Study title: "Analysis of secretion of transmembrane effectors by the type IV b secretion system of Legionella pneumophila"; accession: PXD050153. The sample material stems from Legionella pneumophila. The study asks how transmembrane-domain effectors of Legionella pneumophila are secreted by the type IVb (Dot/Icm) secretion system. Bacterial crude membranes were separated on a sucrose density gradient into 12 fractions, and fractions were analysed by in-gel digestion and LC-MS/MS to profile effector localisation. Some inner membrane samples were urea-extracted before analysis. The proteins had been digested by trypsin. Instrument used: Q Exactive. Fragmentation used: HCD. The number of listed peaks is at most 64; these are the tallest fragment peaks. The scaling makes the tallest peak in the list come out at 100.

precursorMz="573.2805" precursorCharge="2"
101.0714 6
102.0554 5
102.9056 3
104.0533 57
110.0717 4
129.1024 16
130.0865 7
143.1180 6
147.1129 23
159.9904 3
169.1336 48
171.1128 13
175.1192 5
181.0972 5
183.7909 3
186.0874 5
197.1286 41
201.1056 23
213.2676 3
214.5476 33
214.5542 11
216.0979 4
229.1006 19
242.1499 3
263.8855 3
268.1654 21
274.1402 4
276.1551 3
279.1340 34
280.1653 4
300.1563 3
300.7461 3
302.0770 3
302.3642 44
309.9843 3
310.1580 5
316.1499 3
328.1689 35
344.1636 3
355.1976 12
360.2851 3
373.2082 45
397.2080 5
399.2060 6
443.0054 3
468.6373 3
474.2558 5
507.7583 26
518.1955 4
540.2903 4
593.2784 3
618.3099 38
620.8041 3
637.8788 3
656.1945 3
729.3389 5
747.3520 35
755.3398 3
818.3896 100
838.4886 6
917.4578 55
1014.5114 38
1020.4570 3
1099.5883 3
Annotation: y1 +K (147.1129) | y2 +E (276.1551) | y3 +P (373.2082) | y4 +T (474.2558) | y6 +GS (618.3099) | y7 +E (747.3520) | y8 +A (818.3896) | y9 +V (917.4578) | y10 +P (1014.5114) | y10^2+ (507.7583) | b2 +MP (229.1006) | b3 +V (328.1689) | b4 +A (399.2060) | y1-H2O (129.1024) | y1-NH3 (130.0865) | y3-H2O (355.1976) | y7-H2O (729.3389) | b3-H2O (310.1580) | b8-H2O (755.3398) | a2 (201.1056) | internal VA-CO (143.1180) | internal PV-CO (169.1336) | internal VA (171.1128) | internal PV (197.1286) | internal PVA (268.1654) | internal VAE (300.1563) | internal PVAE (397.2080) | Imm-E (102.0554) | Imm-M (104.0533)
Sequences that fit:
1. MPVAEGSTPEK 99%
Mods: none
Elemental formula: C48H80N12O18S
Theoretical neutral mass: 1144.5434 Da
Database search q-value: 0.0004
Measured neutral mass: 1144.546 Da
Order taken from the database: G6-S7